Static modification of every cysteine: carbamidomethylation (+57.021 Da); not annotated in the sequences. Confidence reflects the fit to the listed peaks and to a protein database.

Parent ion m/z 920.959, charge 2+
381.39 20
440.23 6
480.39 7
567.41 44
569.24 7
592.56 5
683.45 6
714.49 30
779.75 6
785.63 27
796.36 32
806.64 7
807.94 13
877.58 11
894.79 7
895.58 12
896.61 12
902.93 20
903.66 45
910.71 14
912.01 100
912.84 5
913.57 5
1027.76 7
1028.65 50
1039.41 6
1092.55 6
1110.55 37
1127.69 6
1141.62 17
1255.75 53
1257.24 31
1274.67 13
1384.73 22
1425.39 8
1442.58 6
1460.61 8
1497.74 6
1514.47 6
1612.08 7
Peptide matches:
* QTNLENLDQAFSVAER(+6) (0.99)
Molecular formula: C71[13C]6H123N23O29
Calculated monoisotopic mass: 1839.9058 Da
Intensity explained: 70%
Bonds covered: 12 of 15
Species: Mus musculus
Measured neutral mass: 1839.903 Da
Order not shown by the fragments: Q1-T2, A14-R16
What each peak is: 912.01 (p-H2O++), 1255.75 (y11), 1028.65 (y9), 567.41 (y5), 1110.55 (b10-NH3), 714.49 (y6), 785.63 (y7), 1384.73 (y12), 381.39 (y3), 1141.62 (y10), 1274.67 (b11), 896.61 (y8-NH3), 895.58 (y8-H2O), 1460.61 (b13), 806.64 (y14++), 569.24 (b5-NH3), 480.39 (y4), 1612.08 (y14), 1127.69 (b10), 1497.74 (y13), 1039.41 (b9-NH3), 440.23 (b4-NH3), 683.45 (b6-NH3), 913.57 (y8)

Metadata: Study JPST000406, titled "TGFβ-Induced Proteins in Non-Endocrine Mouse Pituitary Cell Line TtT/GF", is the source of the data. The specimen is from Mus musculus. The study asks which proteins are induced by TGFβ in the mouse pituitary cell line TtT/GF, which has folliculostellate and pericyte-like properties. SILAC was used: vehicle-treated cells in light medium were mixed with heavy-labelled cells treated with TGFβ or with the TGFβ receptor I inhibitor SB431542, in three experiments, with fractionated samples measured twice. Experimental condition: strain: TtT/GF; material: cultured cells; silac mix: vehicle (light) and SB431542 TGFβ receptor I inhibitor (heavy); fraction: fraction 4. Protease used: trypsin. MS used: LTQ Orbitrap. Expect fragment mass errors of up to 0.5 m/z.